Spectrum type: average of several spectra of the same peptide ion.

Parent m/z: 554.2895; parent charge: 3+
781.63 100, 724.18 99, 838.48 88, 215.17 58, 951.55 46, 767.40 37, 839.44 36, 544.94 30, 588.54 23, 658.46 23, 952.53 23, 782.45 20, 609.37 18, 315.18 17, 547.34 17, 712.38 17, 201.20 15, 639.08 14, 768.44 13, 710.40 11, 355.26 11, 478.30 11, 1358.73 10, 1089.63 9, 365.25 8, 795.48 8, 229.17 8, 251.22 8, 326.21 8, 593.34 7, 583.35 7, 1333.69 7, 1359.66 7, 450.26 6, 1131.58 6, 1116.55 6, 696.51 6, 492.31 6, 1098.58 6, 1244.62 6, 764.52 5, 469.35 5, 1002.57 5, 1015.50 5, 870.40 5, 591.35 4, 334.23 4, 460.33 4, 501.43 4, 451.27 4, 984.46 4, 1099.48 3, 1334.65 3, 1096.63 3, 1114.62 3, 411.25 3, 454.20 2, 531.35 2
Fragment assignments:
mz,ion
547.34,y5
767.40,y7
838.48,y8
544.94,y10 2+
588.54,y11 2+
639.08,y12 2+
1333.69,y13
724.18,y14 2+
781.63,y15 2+
215.17,b2
1114.62,b11
315.18,y3-H2O
658.46,y13-H2O 2+
1096.63,b11-H2O
710.40,y6 or b7
951.55,y9 or b10
768.44,y7 M+1
839.44,y8 M+1
1334.65,y13 M+1
Proposed sequence: VDIGTSHIAGYTLEGK
How sure: confident
Modifications: none
Theoretical neutral mass: 1659.8468 Da

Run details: Source species: Escherichia coli. How were the ions fragmented? By HCD. Fragments were measured at unit resolution, so match them within 0.5 m/z.